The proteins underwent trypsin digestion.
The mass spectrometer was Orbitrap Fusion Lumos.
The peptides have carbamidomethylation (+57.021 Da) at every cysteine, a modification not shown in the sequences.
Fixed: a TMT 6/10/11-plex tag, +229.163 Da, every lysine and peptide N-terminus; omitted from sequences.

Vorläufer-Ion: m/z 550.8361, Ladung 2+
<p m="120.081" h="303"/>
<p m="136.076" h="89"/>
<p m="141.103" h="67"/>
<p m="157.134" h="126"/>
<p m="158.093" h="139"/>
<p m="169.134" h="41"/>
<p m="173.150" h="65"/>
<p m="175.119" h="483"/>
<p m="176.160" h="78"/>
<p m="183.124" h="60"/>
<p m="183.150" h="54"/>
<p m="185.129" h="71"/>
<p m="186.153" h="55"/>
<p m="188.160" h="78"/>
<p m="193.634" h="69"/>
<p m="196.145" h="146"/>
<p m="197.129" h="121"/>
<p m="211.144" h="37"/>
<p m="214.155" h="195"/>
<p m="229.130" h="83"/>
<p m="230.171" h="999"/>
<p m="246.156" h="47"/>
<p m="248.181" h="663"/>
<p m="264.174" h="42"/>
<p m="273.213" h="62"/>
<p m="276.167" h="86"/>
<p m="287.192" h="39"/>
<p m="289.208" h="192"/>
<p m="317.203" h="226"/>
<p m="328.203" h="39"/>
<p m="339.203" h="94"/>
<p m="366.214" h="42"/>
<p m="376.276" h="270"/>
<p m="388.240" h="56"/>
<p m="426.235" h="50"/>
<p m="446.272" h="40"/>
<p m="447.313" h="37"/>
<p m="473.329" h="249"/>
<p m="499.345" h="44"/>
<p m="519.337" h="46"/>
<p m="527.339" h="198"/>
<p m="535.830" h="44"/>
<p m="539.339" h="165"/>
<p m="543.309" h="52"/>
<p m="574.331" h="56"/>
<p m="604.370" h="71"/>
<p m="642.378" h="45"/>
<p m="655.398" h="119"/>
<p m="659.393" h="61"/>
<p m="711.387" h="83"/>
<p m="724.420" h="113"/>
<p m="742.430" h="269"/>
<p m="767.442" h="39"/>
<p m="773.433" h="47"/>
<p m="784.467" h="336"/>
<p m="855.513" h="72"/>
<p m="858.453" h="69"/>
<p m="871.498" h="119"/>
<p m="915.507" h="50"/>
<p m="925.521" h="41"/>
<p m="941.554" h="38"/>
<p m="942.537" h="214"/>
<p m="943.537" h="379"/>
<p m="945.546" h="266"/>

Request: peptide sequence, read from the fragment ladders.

The precursor ion (m/z 550.8361, charge 2+) has a neutral mass of 1099.658 Da.

The y ladder begins at 19.018 (water plus a proton) and is read from the C-terminus:
y1 175.119: +156.101 = R
y2 246.156: +71.037 = A
y4 446.272: +200.116 = possibly L/I + S, or T + V
y5 574.331: +128.059 = Q
y7 784.467: +210.136 = possibly L/I + P
Taking the last y ion from MH+ leaves 316.20 = S with the terminal +229.16

b series, reading in from the N-terminus, initial value a proton (1.007):
b1 317.203: +316.196 = S with the terminal +229.16
b3 527.339: +210.136 = possibly L/I + P
b4 655.398: +128.059 = Q
b5 742.430: +87.032 = S
b6 855.513: +113.083 = L/I
MH+ less water exceeds the last b ion by 227.14, corresponding to possibly A + R, or L/I + N, or Q + V

Together the steps give S[210.136 Da]QSLAR, with each open stretch written as its mass. Mass does not tell L from I, so L stands for either.

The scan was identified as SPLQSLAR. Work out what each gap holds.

210.136 Da is PL, whose residues add up to 210.137.
Whole peptide: calculated 1099.655 Da, measured 1099.658.

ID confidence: almost certain, 99%
Interpreted peaks:
y1-NH3	158.09
y1	175.12
y2-NH3	229.13
intact tag	230.17
y2	246.16
a1	289.21
b1	317.20
internal-PLQ	339.20
internal-PLQS	426.24
y4	446.27
a3	499.35
b3	527.34
y5	574.33
b4	655.40
b5-H2O	724.42
b5	742.43
y7-NH3	767.44
y7	784.47
b6	855.51